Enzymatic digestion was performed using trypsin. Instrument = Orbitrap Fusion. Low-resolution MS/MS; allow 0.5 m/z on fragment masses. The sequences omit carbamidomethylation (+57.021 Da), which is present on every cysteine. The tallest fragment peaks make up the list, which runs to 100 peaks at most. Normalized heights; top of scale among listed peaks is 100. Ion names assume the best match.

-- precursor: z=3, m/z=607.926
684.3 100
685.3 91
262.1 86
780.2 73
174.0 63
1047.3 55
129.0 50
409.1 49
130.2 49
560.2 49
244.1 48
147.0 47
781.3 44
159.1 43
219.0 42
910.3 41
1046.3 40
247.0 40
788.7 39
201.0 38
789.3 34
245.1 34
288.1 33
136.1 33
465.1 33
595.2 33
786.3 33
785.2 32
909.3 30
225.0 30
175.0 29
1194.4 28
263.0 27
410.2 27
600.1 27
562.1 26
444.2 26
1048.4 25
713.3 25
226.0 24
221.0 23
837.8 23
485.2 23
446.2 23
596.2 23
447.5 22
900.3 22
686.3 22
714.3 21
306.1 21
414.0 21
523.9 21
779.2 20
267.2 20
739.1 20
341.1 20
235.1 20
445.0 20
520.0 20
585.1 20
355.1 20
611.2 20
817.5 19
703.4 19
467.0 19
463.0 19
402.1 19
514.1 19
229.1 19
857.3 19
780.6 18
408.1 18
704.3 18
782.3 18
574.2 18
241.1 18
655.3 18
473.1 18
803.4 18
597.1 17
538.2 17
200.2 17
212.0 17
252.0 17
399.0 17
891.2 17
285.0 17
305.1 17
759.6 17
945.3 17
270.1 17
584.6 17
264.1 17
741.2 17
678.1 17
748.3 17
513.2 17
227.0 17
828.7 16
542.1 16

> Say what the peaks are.
m/z 147.0: y1
m/z 262.1: y2
m/z 409.1: y3
m/z 595.2: y4
m/z 780.2: y6
m/z 909.3: y7
m/z 1046.3: y8
m/z 523.9: y8++
m/z 788.7: y13++
m/z 247.0: b2
m/z 129.0: y1-H2O
m/z 611.2: b6-H2O
m/z 219.0: a2
m/z 159.1: imm. W

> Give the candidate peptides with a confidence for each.
MDGPNNFHEGQWFDK (0.99)

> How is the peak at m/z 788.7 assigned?
At m/z 788.7: y13++, corresponding to the last 13 residues (GPNNFHEGQWFDK), charge 2+.

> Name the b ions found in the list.
b2.

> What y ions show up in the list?
y1, y2, y3, y4, y6, y7, y8 and y13.